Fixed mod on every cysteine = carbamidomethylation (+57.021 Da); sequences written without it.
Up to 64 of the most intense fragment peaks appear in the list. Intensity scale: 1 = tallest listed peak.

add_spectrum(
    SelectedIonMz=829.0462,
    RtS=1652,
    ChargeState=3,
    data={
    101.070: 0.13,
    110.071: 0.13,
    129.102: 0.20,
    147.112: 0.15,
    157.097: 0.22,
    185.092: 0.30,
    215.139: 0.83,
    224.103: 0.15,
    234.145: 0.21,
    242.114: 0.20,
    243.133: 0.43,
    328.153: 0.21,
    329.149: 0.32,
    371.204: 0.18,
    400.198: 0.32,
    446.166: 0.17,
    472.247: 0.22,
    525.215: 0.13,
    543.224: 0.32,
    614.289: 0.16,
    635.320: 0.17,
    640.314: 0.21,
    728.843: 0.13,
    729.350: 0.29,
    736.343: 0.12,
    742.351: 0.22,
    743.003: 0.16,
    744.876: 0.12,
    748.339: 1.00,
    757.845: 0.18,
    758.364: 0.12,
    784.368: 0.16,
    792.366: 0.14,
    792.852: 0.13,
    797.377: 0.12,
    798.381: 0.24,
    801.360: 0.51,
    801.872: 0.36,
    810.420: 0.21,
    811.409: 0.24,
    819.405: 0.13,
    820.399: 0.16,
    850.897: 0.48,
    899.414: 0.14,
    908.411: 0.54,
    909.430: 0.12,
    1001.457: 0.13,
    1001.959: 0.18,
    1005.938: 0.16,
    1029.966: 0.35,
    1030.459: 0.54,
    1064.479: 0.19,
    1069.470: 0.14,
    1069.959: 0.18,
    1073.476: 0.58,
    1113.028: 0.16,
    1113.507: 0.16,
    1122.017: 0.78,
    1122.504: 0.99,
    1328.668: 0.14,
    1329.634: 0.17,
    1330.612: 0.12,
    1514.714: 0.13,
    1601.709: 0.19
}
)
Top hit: IEPSGWDVSGQSSNDKYYTHSK
Match confidence: very high, 99%
Formula: C108H157N29O39 | Mass error: -1.0 ppm | Precursor neutral mass: 2484.117 Da
Peaks accounted for: immonium Q 101.070; immonium H 110.071; y1-H2O+ 129.102; y1+ 147.112; internal-PS-CO 157.097; internal-PS 185.092; a2+ 215.139; internal-PSG-H2O 224.103; y2+ 234.145; internal-PSG 242.114; b2+ 243.133; y3+ 371.204; internal-SGWD 446.166; y4+ 472.247; internal-PSGWD 543.224; y5+ 635.320; y12++ 729.350; y20+++ 748.339; y13++ 757.845; y14-H2O++ 792.366; y14-NH3++ 792.852; y6+ 798.381; y14++ 801.360; y15++ 850.897; y16-H2O++ 899.414; y16++ 908.411; y7-NH3+ 909.430; y17++ 1001.457; y17++ 13C 1001.959; y18++ 1029.966; y19-H2O++ 1064.479; y19++ 1073.476; y20-NH3++ 1113.507; y20++ 1122.017; b13+ 1330.612; y13+ 1514.714; y14+ 1601.709

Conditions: Experimental condition: run type: standard. Fragmentation mode: HCD. Material: synthetic peptides.